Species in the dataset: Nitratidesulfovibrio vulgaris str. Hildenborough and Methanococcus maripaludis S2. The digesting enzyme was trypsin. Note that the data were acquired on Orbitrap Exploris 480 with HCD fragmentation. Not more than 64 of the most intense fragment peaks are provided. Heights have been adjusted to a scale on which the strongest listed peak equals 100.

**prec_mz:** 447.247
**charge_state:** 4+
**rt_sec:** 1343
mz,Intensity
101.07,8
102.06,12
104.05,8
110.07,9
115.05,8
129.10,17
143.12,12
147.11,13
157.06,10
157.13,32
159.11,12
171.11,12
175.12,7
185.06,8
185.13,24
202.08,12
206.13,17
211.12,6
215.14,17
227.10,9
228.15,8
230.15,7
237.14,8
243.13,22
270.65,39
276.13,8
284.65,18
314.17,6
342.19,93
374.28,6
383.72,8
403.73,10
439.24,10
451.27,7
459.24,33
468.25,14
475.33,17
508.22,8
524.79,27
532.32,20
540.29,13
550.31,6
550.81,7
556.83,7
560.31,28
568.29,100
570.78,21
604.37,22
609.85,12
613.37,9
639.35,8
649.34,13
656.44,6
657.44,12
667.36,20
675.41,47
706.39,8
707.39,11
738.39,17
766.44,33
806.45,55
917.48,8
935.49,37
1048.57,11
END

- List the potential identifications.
  ARNPEVALEMAETKVK, firm, 99%

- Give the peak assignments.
  imm. E = 102.06, imm. M = 104.05, y1-H2O = 129.10, VA-CO internal = 143.12, y1 = 147.11, AL-CO internal = 157.13, y4(3+) = 159.11, VA internal = 171.11, AL internal = 185.13, b2-NH3 = 211.12, LE-CO internal = 215.14, PE internal = 227.10, b2 = 228.15, TK internal = 230.15, LE internal = 243.13, b5-NH3(2+) = 276.13, b5(2+) = 284.65, ALE internal = 314.17, b3 = 342.19, y3 = 374.28, y7(2+) = 403.73, b4 = 439.24, y8-H2O(2+) = 459.24, y8(2+) = 468.25, y4 = 475.33, y9(2+) = 524.79, a5 = 540.29, y10(2+) = 560.31, b5 = 568.29, y5 = 604.37, y11(2+) = 609.85, b6 = 667.36, y6 = 675.41, b7 = 738.39, y7 = 806.45, y8-H2O = 917.48, y8 = 935.49, y9 = 1048.57

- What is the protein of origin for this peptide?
  H(2)/formate:CoB-CoM heterodisulfide,ferredoxin reductase subunit B1 (hdrB1, Q6LY38, Methanococcus maripaludis), residues 207 to 222.

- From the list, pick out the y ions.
  y1, y3, y4, y5, y6, y7, y8, y9, y10 and y11.

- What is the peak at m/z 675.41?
  The ion observed at m/z 675.41 is y6. It represents the last 6 residues (AETKVK), charge 1+.

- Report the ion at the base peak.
  m/z 568.29 is assigned as b5, that is, the first 5 residues (ARNPE), charge 1+.